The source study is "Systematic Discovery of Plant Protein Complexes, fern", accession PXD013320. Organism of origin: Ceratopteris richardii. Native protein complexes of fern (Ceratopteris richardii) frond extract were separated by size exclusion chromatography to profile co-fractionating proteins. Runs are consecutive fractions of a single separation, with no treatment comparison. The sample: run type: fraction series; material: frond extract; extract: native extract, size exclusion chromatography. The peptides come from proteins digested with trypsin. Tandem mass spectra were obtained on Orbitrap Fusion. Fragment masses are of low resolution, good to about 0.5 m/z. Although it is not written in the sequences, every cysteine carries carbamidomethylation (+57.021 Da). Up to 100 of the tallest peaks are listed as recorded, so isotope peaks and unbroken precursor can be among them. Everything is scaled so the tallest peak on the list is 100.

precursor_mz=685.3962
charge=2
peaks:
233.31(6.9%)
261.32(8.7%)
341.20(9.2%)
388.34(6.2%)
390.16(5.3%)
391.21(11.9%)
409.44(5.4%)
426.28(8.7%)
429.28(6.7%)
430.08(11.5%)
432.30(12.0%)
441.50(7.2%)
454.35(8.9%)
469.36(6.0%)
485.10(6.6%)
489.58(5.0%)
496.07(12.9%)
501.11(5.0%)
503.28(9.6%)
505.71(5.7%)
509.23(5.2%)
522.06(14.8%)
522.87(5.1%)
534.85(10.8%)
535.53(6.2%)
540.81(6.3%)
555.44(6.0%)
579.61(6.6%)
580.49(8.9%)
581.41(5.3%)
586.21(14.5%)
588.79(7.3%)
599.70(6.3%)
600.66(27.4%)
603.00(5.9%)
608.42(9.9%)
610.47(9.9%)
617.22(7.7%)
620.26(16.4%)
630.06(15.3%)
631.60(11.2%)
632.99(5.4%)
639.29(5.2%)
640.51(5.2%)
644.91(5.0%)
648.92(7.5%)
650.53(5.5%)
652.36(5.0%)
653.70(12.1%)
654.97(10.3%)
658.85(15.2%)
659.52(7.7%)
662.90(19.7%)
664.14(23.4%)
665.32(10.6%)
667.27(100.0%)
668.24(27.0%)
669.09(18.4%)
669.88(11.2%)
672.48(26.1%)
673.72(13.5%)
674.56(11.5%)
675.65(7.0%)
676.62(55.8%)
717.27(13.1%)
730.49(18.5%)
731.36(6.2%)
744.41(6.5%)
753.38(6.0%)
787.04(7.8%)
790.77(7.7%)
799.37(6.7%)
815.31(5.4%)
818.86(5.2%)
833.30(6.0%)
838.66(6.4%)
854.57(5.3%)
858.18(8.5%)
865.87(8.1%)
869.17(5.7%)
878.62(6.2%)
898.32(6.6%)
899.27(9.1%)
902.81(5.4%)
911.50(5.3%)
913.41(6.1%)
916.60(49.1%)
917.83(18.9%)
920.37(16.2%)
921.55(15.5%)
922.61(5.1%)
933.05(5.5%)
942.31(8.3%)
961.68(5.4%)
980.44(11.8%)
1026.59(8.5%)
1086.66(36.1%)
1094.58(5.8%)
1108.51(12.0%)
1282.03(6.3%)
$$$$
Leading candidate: GLIGIWNLASTPK
Confidence: very high, 98%
Modifications: none
Formula: C64H104N16O17
Precursor error: +1.0 ppm
Matched intensity: 21%
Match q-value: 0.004
Observed mass: 1368.778 Da
Order taken from the database: G1-L2, N7-L8, S10-K13
Labelled peaks: 341.20 -> b4+, 426.28 -> a5+, 432.30 -> y4+, 454.35 -> b5+, 503.28 -> y5+, 600.66 -> y11++, 676.62 -> p-H2O++, 730.49 -> y7+, 731.36 -> y7+ M+1, 916.60 -> y8+, 1086.66 -> y10+